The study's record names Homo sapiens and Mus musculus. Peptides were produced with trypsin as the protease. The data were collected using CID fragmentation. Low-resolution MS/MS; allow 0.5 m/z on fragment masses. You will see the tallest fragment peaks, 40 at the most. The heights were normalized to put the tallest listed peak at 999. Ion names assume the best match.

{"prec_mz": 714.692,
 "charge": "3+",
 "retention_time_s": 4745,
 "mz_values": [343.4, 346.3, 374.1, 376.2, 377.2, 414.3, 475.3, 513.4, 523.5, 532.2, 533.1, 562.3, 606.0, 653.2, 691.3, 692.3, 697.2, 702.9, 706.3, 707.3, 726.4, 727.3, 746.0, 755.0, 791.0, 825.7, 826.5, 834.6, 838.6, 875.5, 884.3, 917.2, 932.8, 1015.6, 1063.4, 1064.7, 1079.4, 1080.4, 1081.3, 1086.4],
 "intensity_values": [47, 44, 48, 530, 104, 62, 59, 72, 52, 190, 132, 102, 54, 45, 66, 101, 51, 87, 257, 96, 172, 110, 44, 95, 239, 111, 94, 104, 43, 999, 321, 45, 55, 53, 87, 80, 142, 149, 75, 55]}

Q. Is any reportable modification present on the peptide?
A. Yes, modified as follows: a TMT 6/10/11-plex tag on the N-terminus, carbamidomethylation on C3, oxidation on M8 and a TMT 6/10/11-plex tag on K15.

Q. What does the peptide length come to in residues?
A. 15 amino acid residues.

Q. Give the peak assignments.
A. y4++ = 346.3 | y1 = 376.2 | y1 M+1 = 377.2 | y2 = 475.3 | y7++ = 532.2 | y3 = 562.3 | y4 = 691.3 | b5 = 706.3 | b5 M+1 = 707.3 | b11++ = 726.4 | b12++ = 791.0 | b13++ = 834.6 | b14++ = 884.3 | y7 = 1063.4 | b8 = 1079.4

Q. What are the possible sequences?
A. [+229.1629]-GAC[+57.0215]STPEM[+15.9949]PQFESVK[+229.1629]
P(correct): 99%

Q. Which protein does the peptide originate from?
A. Band 4.1-like protein 1 (Epb41l1, Q9Z2H5, Mus musculus), residues 681 to 695.